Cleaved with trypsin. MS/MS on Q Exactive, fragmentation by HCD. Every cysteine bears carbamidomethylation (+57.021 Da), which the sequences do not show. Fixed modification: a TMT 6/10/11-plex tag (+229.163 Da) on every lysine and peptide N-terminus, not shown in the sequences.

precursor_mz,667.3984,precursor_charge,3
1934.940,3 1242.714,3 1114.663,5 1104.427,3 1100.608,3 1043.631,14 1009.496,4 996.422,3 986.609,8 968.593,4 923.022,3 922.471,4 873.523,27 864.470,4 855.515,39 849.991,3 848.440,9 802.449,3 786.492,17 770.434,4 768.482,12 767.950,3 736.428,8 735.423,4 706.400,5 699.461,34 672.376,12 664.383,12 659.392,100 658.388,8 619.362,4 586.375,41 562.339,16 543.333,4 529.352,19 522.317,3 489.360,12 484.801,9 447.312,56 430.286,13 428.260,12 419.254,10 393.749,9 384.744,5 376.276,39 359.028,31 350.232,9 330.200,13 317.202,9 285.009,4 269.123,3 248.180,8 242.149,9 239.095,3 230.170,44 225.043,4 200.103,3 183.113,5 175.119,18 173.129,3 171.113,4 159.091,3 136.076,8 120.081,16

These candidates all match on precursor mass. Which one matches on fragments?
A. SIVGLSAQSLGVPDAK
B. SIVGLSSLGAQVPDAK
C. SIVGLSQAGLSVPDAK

(B)

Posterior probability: 99%
Peak labels: 376.276 (y1) | 447.312 (y2) | 562.339 (y3) | 659.392 (y4) | 330.200 (y4++) | 317.202 (b1) | 430.286 (b2) | 529.352 (b3) | 586.375 (b4) | 699.461 (b5) | 786.492 (b6) | 873.523 (b7) | 986.609 (b8) | 1043.631 (b9) | 1114.663 (b10) | 1242.714 (b11) | 768.482 (b6-H2O) | 855.515 (b7-H2O) | 968.593 (b8-H2O) | 171.113 (internal-GL) | 200.103 (internal-AQ) | 242.149 (internal-LGA) | 230.170 (tag ion)